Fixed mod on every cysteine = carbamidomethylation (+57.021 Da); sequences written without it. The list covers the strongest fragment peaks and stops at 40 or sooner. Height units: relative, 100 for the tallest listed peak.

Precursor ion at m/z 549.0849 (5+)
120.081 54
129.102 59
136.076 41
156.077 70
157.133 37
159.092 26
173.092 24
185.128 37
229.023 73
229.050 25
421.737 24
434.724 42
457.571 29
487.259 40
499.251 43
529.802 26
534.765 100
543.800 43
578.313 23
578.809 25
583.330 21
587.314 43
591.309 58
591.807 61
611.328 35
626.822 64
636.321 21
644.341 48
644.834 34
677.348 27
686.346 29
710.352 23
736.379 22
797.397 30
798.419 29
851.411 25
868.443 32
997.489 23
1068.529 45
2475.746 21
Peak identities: {"156.077": "y1", "157.133": "int AI-CO", "159.092": "imm(W)", "173.092": "int TA", "185.128": "int AI", "421.737": "b7 2+", "434.724": "y7 2+", "487.259": "b8 2+", "499.251": "y8 2+", "534.765": "y9 2+", "543.800": "b9 2+", "578.313": "b10-H2O 2+", "578.809": "b10-NH3 2+", "587.314": "b10 2+", "591.309": "y10 2+", "591.807": "y10 2+ iso1", "611.328": "y5", "626.822": "y11 2+", "644.341": "b11 2+", "677.348": "y12 2+", "686.346": "b12-NH3 2+", "736.379": "b13-H2O 2+", "797.397": "y6", "851.411": "y7-NH3", "868.443": "y7", "997.489": "y8", "1068.529": "y9"}
Candidate peptides:
1) KVQRAVCMLSNTTAIAEAWARLDH (firm)
Mods: only the fixed ones
Calculated monoisotopic mass: 2740.3901 Da
Explained intensity: 70%
Bonds covered: 14 of 23
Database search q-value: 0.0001
Order taken from the database: K1-C7, A20-D23

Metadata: Sample from Homo sapiens. Conditions of this sample: material: frontal cortex; clinical group: Alzheimer's disease. Cleaved with Lys-N. The mass spectrometer used was Orbitrap Eclipse, with HCD as the fragmentation method.